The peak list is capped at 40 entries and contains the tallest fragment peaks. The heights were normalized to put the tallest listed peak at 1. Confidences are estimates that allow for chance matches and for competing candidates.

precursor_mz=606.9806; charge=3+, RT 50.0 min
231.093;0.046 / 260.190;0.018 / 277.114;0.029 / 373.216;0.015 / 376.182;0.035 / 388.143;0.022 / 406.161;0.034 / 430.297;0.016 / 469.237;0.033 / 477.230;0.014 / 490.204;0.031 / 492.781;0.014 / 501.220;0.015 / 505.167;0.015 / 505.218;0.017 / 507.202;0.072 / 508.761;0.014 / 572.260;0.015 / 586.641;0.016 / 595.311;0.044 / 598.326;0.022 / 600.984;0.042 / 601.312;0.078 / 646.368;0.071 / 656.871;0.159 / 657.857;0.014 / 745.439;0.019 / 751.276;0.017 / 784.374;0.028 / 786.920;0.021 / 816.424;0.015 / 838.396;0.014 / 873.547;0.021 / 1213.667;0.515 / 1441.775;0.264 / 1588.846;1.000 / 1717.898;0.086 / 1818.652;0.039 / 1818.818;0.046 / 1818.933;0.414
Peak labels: 260.190 y2 +LK; 430.297 y4 +AV; 646.368 y6 +TD; 745.439 y7 +V; 373.216 y7 2+; 1213.667 y11; 656.871 y12 2+ +V; 1441.775 y13 +E; 1588.846 y14 +F; 1717.898 y15 +E; 231.093 b2 +TE; 507.202 b4 +FE; 492.781 y9-NH3 2+; 598.326 y11-H2O 2+; 600.984 prec-H2O 3+; 601.312 prec-NH3 3+; 1818.933 prec; 277.114 internal EF; 376.182 internal FEV; 469.237 internal PDQK
Match: TEFEVPDQKVTDAVLK (prob. 99%)
Theoretical neutral mass: 1817.9411 Da
Error: -11.6 ppm
Matched intensity: 87%
Order not shown by the fragments: P6-K9, T11-D12, A13-V14, L15-K16

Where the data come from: Proteins were digested with trypsin.